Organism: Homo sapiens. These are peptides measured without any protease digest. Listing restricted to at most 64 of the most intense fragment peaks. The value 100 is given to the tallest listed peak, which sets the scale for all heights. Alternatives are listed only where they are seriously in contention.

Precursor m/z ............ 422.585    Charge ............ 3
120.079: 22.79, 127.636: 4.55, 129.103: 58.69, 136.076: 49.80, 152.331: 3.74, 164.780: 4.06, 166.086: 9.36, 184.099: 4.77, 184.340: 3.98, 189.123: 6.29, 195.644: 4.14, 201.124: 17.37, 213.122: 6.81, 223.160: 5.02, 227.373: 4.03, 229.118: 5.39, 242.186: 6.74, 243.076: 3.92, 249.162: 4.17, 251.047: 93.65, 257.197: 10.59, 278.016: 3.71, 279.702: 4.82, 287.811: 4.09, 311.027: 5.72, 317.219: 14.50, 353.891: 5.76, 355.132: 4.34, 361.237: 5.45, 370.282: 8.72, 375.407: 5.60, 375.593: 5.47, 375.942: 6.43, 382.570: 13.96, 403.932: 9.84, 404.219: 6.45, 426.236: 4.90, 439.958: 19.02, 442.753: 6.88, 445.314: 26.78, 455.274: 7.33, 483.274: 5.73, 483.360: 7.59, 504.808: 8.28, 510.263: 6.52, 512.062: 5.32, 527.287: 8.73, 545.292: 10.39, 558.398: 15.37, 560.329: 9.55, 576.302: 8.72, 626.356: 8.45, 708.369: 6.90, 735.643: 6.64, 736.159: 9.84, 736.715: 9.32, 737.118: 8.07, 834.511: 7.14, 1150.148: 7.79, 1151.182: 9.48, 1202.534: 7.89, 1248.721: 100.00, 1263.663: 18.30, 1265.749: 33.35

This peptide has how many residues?
The peptide has 11 residues.

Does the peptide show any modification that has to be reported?
None to report.

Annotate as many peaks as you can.
136.08: immonium Y
189.12: y2
223.16: y4^2
279.70: y5^2
317.22: y3
361.24: y6^2
370.28: int IKK
426.24: b4-H2O
445.31: y4
455.27: y8^2
504.81: y9^2
527.29: b5-H2O
545.29: b5
558.40: y5
560.33: y10-H2O^2
1265.75: p

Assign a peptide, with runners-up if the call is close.
KEVSTYIKKIG
Est. probability: 0.99